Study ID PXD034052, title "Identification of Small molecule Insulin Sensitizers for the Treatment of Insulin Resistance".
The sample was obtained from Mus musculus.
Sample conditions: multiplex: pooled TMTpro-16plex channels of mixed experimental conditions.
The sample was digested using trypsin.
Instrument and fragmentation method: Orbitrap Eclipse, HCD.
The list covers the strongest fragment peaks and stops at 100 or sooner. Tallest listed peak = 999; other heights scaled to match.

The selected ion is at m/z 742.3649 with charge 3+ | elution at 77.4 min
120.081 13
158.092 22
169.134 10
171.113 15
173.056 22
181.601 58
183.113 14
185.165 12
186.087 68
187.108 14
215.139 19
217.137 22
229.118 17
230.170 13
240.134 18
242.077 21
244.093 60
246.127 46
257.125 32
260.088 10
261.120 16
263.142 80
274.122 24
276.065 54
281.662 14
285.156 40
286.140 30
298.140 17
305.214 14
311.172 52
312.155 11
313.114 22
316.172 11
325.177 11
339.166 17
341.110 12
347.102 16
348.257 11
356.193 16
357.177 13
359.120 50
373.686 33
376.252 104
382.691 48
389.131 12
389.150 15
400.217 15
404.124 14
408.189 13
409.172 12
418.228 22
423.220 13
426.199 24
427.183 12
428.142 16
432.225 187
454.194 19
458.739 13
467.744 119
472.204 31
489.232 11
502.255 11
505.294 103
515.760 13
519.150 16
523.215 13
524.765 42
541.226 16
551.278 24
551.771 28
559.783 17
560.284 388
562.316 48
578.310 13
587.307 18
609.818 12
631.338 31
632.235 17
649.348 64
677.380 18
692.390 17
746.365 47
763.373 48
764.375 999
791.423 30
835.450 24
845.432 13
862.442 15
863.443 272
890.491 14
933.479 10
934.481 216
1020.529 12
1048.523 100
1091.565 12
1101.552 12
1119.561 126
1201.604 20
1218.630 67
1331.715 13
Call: (tmtpro)-AEGSDVANAVLDGADC(cam)IML [confident, 99%]
Elemental formula: C86[13C]7H154N22[15N]2O34S2
Calculated monoisotopic mass: 2224.0676 Da
Precursor mass error: +2.4 ppm
Matched intensity: 63%
Backbone bonds with an ion: 12 of 18
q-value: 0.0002
From protein: Pyruvate kinase PKM (Pkm, P52480)
Residues: 343-361
Observed mass: 2224.073 Da
What each peak is: 263.142 [y(2)] | 376.252 [b(1)] | 505.294 [b(2)] | 562.316 [b(3)] | 649.348 [b(4)] | 764.375 [b(5)] | 863.443 [b(6)] | 934.481 [b(7)] | 1048.523 [b(8)] | 1119.561 [b(9)] | 1218.630 [b(10)] | 1331.715 [b(11)] | 631.338 [b(4)-H2O] | 746.365 [b(5)-H2O] | 845.432 [b(6)-H2O] | 1101.552 [b(9)-H2O] | 1201.604 [b(10)-NH3] | 348.257 [a(1)] | 835.450 [a(6)] | 1020.529 [a(8)] | 1091.565 [a(9)] | 158.092 [AN-CO internal] | 171.113 [VA internal] | 173.056 [DG internal] | 186.087 [AN internal] | 229.118 [LD internal] | 242.077 [GSD-H2O internal] | 244.093 [DGA internal] | 246.127 [C(cam)I-CO internal] | 257.125 [ANA internal] | 260.088 [GSD internal] | 274.122 [C(cam)I internal] | 276.065 [DC(cam) internal] | 285.156 [VAN internal] | 286.140 [DVA internal] | 347.102 [ADC(cam) internal] | 356.193 [VANA internal] | 357.177 [LDGA internal] | 359.120 [DGAD internal] | 389.131 [EGSD internal] | 389.150 [DC(cam)I internal] | 404.124 [GADC(cam) internal] | 305.214 [cleaved tag]